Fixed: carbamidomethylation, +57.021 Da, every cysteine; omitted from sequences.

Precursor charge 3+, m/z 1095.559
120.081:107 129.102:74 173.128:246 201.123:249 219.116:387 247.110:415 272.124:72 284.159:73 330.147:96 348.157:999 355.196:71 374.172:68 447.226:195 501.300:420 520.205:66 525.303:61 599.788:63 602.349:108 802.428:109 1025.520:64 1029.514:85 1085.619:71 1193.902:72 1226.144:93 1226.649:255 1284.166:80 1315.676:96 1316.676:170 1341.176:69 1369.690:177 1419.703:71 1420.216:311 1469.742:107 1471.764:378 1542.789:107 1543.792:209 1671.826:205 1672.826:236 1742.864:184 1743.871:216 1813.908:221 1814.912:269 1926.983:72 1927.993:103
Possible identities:
1. TVM(ox)VTGDNPLTAAAIAAEAGVDDVLAEATPEKK 90%
Modified residues: oxidation on M3
Molecular formula: C140H234N36O52S
Calculated mass: 3283.6494 Da
Backbone bonds with an ion: 15 of 32
Order not fixed by the main ion series: T1-V2, T5-N8, P9-A14, G20-V21, V24-A26, E27-A28, P30-K33
Interpreted peaks:
129.102  y1-H2O
173.128  a2
201.123  b2
219.116  internal VM(ox)-CO
247.110  internal VM(ox)
272.124  internal AAE
284.159  b3-CH4SO
330.147  b3-H2O
348.157  b3
355.196  internal PEK
447.226  b4
501.300  y4
525.303  internal PLTAAA
602.349  y5
802.428  y7
1085.619  y10
1226.144  y25++
1226.649  y25++ 13C
1315.676  y12
1419.703  y29++
1471.764  b15
1542.789  b16
1671.826  y16
1672.826  y16 13C
1742.864  b18
1743.871  b18 13C
1813.908  b19
1814.912  b19 13C
1926.983  y19
1927.993  y19 13C

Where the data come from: enzyme=trypsin. Recorded on Q Exactive HF.